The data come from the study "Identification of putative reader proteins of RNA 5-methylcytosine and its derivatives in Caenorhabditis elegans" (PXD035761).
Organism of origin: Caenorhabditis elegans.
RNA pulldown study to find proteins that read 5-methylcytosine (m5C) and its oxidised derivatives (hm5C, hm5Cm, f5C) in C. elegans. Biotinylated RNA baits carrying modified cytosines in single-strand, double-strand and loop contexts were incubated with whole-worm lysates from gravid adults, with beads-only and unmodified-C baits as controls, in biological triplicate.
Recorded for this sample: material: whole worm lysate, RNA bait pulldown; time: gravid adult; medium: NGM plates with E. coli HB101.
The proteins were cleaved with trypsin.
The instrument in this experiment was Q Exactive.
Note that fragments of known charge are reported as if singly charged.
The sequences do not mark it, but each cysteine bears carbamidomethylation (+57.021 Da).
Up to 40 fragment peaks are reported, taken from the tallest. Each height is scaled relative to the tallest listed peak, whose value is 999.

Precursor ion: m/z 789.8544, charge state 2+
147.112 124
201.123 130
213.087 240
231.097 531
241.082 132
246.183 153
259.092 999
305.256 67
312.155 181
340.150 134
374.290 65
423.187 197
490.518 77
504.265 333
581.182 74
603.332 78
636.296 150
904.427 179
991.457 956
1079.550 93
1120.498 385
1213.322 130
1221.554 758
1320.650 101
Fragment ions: b2+ = 259.09, y9+ = 991.46, y11+ = 1221.55, a2+ = 231.10, y10+ = 1120.50, y4+ = 504.27, y8+ = 904.43, y2+ = 246.18, b3-H2O+ = 340.15, b2-H2O+ = 241.08, int VT = 201.12, y1+ = 147.11, y5+ = 603.33
Suggested sequence: EEVTESN(+0.98)GEVEEVK
Est. probability: 95%
Calculated monoisotopic mass: 1577.6944 Da
Matched intensity: 78%
Backbone bonds with an ion: 9 of 13
Protein: Calcium uptake protein 1 homolog, mitochondrial (micu-1, Q95PZ2)
Residues: 137-150
Organism: Caenorhabditis elegans
Precursor neutral mass: 1577.694 Da
Stretches of unproven order: N7-E9